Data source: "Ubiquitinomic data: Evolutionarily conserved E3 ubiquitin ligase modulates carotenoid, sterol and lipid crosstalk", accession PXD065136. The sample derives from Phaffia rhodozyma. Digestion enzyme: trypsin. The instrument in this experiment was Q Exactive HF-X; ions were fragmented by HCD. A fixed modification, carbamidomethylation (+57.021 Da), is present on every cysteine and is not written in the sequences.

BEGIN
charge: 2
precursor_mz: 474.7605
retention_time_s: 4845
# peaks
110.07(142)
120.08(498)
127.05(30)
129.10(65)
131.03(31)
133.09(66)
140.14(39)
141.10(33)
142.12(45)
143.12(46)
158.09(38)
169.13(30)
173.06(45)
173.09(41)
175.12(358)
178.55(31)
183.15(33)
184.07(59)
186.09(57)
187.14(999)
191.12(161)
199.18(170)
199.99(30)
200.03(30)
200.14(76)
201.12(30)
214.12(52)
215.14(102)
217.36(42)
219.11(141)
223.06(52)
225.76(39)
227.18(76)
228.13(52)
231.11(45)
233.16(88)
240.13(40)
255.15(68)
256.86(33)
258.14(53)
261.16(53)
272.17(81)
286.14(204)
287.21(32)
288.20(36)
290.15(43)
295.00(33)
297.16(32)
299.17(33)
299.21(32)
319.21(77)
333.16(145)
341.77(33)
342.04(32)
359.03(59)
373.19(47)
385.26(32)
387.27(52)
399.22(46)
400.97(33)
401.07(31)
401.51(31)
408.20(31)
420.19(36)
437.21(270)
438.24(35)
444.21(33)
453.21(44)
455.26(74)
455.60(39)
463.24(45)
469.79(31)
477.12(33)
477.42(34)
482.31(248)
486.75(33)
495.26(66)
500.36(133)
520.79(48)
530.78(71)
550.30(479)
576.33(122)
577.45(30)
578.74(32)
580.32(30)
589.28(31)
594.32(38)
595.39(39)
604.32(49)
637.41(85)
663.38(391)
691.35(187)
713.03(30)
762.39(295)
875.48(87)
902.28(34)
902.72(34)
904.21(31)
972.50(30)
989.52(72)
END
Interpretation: GDILLFDR
Certainty: 0.99
Modifications: none
Molecular formula: C43H69N11O13
Bond coverage: 6 of 7
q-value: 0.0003
Species: Phaffia rhodozyma
Observed mass: 947.506 Da
Fragment annotation: 120.08 is immonium F; 550.30 is y4; 663.38 is y5; 175.12 is y1; 437.21 is y3; 286.14 is b3; 258.14 is a3; 399.22 is b4; 173.06 is b2; 290.15 is y2; 158.09 is y1-NH3; 420.19 is y3-NH3
Probable co-eluting peptide: TIFANLADICKR, charge 3, m/z 474.59; its peaks: 215.14 is b2; 463.24 is y3; 576.33 is y4; 691.35 is y5; 762.39 is y6; 875.48 is y7; 989.52 is y8